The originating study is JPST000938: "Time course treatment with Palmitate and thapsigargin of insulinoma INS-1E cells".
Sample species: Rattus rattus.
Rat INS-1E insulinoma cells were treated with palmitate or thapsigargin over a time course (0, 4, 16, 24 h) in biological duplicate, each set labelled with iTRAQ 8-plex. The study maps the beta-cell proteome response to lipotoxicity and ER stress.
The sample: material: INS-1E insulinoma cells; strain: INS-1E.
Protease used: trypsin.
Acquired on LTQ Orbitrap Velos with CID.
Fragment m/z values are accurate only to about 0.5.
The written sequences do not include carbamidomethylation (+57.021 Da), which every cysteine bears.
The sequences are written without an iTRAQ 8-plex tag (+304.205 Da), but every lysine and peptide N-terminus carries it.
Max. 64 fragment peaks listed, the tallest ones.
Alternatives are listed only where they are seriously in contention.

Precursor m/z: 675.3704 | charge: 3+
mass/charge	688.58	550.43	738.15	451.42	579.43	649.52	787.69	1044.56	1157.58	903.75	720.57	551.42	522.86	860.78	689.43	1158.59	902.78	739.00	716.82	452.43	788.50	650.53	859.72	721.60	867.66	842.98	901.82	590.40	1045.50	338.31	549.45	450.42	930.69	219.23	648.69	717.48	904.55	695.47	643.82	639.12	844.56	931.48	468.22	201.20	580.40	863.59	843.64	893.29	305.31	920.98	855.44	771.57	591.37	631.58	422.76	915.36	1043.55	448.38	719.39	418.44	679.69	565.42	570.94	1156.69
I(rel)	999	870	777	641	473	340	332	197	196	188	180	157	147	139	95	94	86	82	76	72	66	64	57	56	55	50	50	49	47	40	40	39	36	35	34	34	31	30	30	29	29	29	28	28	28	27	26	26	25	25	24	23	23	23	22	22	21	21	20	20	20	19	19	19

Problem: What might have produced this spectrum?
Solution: {"YDNM(ox)AELFAVVK": "near certain, 99%"}

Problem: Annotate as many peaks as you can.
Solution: {"y1": 451.42, "y2": 550.43, "y3": 649.52, "y4": 720.57, "y5": 867.66, "b1": 468.22, "b4": 844.56, "b5": 915.36, "b6": 1044.56, "b6²⁺": 522.86, "b7": 1157.58, "b7²⁺": 579.43, "b9²⁺": 688.58, "b10²⁺": 738.15, "b11²⁺": 787.69, "y3-H2O": 631.58, "y1 iso1": 452.43, "y2 iso1": 551.42, "y3 iso1": 650.53, "b6 iso1": 1045.50, "b7 iso1": 1158.59}

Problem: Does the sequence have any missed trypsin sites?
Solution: Zero.

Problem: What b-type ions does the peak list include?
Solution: b1, b4, b5, b6, b7, b9, b10 and b11.

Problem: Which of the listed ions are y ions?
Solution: y1, y2, y3, y4 and y5.